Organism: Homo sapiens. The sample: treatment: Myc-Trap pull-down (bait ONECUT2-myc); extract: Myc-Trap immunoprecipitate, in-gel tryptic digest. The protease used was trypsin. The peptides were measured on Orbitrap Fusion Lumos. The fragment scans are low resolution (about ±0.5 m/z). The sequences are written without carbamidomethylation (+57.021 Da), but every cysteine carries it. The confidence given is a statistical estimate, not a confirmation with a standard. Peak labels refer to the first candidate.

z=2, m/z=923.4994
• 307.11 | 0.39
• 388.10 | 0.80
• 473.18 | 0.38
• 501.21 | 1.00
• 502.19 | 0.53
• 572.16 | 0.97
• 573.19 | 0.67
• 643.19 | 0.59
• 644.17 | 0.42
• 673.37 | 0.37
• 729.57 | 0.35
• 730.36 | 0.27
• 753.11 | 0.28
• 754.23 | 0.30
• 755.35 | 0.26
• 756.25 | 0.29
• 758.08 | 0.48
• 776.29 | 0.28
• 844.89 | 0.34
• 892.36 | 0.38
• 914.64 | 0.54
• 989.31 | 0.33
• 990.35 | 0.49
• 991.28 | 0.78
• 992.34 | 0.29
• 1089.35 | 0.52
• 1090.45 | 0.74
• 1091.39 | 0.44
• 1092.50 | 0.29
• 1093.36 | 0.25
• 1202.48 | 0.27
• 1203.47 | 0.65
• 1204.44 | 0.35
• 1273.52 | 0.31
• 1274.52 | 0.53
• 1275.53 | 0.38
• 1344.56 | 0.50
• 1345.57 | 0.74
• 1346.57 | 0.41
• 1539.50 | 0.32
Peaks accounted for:
- 388.10: y3
- 501.21: y4
- 572.16: b5
- 673.37: b13++
- 914.64: parent-H2O++
- 1274.52: y12
- 1275.53: y12 isotope
- 1345.57: b13
- 1346.57: b13 isotope
Sequence: SLQDQGSKAEDSVLLKK
Confidence in the match: 35%
Alternatives: EANALAAGHPAQAVAINAR isolated at M+1 5%
More than one sequence is compatible with the scan.
Precursor neutral mass: 1844.984 Da